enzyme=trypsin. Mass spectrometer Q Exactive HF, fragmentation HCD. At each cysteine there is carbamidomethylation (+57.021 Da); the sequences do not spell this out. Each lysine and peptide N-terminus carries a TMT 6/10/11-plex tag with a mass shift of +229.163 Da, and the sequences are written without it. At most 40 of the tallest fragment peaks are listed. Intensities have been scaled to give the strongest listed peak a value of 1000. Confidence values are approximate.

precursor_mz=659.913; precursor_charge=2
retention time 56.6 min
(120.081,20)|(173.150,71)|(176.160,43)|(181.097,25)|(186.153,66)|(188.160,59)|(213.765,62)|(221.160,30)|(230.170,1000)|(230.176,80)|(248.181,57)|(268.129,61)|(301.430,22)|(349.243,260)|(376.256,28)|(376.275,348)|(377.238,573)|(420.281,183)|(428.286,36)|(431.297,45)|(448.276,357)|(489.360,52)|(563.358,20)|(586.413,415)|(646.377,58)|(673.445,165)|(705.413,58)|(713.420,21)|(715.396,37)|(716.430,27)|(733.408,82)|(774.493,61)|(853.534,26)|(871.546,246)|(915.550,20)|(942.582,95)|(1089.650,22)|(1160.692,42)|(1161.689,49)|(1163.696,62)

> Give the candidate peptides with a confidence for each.
FAPTSPLK - 99%

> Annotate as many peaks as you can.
[(376.275, "y1"), (489.360, "y2"), (586.413, "y3"), (673.445, "y4"), (774.493, "y5"), (871.546, "y6"), (942.582, "y7"), (377.238, "b1"), (448.276, "b2"), (646.377, "b4"), (733.408, "b5"), (853.534, "y6-H2O"), (715.396, "b5-H2O"), (349.243, "a1"), (420.281, "a2"), (705.413, "a5"), (120.081, "imm. F"), (230.170, "tag ion")]

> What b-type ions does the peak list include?
b1, b2, b4 and b5.

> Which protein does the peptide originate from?
Centrosomal protein of 128 kDa (Cep128, Q8BI22), residues 125 to 132.

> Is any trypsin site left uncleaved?
Zero.